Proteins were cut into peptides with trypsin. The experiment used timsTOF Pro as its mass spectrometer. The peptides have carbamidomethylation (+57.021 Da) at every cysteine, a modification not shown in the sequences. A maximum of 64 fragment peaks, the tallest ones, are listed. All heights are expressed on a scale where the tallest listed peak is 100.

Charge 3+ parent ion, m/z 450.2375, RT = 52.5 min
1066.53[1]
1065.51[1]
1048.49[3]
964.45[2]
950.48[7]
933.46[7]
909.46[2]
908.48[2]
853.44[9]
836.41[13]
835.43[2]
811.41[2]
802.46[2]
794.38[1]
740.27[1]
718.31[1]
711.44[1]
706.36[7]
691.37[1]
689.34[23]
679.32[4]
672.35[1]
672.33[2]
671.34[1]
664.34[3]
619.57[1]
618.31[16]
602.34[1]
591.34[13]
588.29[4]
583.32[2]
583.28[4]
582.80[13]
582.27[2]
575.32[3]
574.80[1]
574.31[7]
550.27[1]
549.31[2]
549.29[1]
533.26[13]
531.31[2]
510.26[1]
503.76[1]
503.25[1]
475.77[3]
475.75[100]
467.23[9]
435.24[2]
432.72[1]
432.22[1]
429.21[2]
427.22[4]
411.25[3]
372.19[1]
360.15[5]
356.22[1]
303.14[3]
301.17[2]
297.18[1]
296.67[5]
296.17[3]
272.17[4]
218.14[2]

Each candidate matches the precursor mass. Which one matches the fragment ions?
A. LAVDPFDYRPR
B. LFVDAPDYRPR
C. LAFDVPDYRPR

Candidate A, LAVDPFDYRPR. Matched b and y fragment ions: 12 for A, 5 for B and 6 for C.

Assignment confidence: 0.99
Labelled peaks:
272.17: y2
296.17: y4++
360.15: int DPF
411.25: y3-NH3
427.22: y6++
467.23: y7-NH3++
475.75: y7++
533.26: y8++
574.31: y4-NH3
582.27: int FDYR
582.80: y9++
591.34: y4
618.31: y10++
679.32: int PFDYR
689.34: y5-NH3
706.36: y5
835.43: y6-H2O
836.41: y6-NH3
853.44: y6
933.46: y7-NH3
950.48: y7
1048.49: y8-NH3
1065.51: y8